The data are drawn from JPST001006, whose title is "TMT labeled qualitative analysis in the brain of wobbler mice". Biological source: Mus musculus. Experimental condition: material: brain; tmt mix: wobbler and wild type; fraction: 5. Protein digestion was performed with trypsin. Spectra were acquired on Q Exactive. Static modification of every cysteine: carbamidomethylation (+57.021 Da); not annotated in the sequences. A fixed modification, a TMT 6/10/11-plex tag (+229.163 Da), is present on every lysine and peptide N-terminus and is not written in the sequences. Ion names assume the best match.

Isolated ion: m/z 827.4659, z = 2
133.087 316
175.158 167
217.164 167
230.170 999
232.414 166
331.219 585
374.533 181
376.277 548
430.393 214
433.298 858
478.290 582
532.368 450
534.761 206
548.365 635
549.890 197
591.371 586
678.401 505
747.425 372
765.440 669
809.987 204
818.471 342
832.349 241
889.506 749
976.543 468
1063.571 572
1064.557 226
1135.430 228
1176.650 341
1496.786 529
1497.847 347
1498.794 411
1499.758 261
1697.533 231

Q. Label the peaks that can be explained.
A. 376.277 (y(1) +K), 433.298 (y(2) +G), 532.368 (y(3) +V), 889.506 (y(6) +PME), 976.543 (y(7) +S), 1063.571 (y(8) +S), 1176.650 (y(9) +L), 331.219 (b(1) +T), 478.290 (b(2) +F), 591.371 (b(3) +L), 678.401 (b(4) +S), 765.440 (b(5) +S), 747.425 (b(5)-H2O), 818.471 (precursor-H2O^2), 230.170 (intact tag)

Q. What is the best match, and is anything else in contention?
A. TFLSSPMEVGK
Certainty: 99%
Alternatives: nothing close

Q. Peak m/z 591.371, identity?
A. The peak at m/z 591.371 is the ion b(3), which here means the first 3 residues (TFL), charge 1+.

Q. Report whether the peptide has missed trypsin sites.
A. Missed cleavages: none.